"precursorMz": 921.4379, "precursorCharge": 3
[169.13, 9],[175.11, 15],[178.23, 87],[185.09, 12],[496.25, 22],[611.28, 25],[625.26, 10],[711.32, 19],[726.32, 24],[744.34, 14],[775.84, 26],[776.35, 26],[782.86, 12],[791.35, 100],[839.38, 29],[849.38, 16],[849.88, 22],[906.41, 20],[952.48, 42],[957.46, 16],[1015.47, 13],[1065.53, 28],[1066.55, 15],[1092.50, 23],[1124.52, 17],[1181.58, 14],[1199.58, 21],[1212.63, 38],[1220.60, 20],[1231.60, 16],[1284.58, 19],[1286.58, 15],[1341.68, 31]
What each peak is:
  496.25 y4
  611.28 y5 +D
  726.32 y6 +D
  839.38 y7 +I
  952.48 y8 +L
  1212.63 y10 +FL
  1341.68 y11 +E
  957.46 y17++
  906.41 b9
  1284.58 b13
  711.32 b14++ +H
  775.84 b15++ +E
  849.38 b16++ +F
  185.09 b2-H2O
  849.88 b16++ iso1
Peptide call: TTVTLAM(ox)DGVEGAHEFLLIDDFSSR and a sodium ion in place of a proton (+21.982 Da), position not fixed by the fragments [40%]
Observed mass: 2761.292 Da

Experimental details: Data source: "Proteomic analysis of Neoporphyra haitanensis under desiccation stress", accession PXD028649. The sample was obtained from Pyropia haitanensis. Conditions of this sample: material: thalli; treatment: desiccation to 5% relative water content. The proteins had been digested by trypsin. Instrument: Orbitrap Fusion Lumos; fragmentation: HCD.